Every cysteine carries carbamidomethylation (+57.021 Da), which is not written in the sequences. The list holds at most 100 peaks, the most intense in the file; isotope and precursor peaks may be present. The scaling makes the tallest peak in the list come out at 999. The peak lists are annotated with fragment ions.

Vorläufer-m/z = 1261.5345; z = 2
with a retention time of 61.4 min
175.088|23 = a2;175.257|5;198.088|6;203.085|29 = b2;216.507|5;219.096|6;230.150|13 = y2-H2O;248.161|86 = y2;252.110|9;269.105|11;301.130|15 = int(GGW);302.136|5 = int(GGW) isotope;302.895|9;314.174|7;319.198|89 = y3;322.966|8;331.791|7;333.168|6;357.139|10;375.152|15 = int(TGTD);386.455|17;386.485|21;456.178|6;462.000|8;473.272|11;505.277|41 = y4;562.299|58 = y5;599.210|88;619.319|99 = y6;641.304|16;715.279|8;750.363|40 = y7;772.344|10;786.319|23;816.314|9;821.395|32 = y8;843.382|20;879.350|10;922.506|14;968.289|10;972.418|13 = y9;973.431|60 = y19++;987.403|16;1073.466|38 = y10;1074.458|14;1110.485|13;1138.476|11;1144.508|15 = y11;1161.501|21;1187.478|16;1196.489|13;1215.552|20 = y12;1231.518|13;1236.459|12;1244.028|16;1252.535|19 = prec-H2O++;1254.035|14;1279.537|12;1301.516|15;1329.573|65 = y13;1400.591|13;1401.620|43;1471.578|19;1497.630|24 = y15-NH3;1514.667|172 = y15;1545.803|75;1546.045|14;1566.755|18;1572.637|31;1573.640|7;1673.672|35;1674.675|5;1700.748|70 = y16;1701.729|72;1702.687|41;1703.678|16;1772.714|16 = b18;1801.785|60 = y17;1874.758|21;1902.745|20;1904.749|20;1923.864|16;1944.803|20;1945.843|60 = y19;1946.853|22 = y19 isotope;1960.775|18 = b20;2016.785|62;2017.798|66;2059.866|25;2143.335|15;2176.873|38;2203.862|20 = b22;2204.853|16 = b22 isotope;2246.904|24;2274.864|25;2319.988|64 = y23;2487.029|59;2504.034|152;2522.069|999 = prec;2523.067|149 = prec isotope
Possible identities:
1. AMTGTDGSTWNANAATEAMGGWATK, carrying a sodium ion in place of a proton (+21.982 Da) at an undetermined site (fairly high)
Precursor neutral mass: 2521.054 Da

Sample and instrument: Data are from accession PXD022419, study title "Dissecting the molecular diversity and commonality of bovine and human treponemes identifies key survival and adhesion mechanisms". Sample conditions: organism: Treponema phagedenis; material: cell pellet. Protease used: trypsin. Analysis was carried out on Q Exactive.